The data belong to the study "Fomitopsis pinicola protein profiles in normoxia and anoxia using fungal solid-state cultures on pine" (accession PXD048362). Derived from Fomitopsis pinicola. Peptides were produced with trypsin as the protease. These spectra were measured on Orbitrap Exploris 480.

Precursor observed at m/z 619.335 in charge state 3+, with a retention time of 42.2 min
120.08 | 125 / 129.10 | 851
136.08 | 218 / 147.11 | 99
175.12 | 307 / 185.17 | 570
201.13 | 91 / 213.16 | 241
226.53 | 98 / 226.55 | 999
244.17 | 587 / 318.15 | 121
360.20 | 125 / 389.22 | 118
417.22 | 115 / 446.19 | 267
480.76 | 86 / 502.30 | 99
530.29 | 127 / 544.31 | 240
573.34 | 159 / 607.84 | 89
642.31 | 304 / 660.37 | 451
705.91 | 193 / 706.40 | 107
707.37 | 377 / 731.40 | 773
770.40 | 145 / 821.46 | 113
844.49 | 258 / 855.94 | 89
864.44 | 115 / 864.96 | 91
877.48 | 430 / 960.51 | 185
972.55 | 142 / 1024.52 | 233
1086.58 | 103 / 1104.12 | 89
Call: KSDDPVKNQIASALVDR
Confidence in the match: 99%
Alternatives: nothing close
Calculated mass: 1854.9799 Da | Cleavages seen: 12 of 16 | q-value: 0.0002 | Protein match: Phospholipase (FOMPIDRAFT_1039435, S8ER13) | Observed mass: 1854.983 Da
Peaks accounted for: y1+ at 175.12, y3+ at 389.22, b4+ at 446.19, y4+ at 502.30, y5+ at 573.34, y11++ at 607.84, b6+ at 642.31, y6+ at 660.37, y13++ at 705.91, y7+ at 731.40, b7+ at 770.40, y8+ at 844.49, y16-NH3++ at 855.94, y16++ at 864.44, y9+ at 972.55, y10+ at 1086.58
Further peaks fit a co-eluting peptide: IVM(ox)GLYGGSVPK, 2+, precursor 618.84. Ions: y1+ at 147.11, b2+ at 213.16, y2+ at 244.17, b3+ at 360.20, b4+ at 417.22, y6+ at 544.31, y7+ at 707.37, y9+ at 877.48, y10+ at 1024.52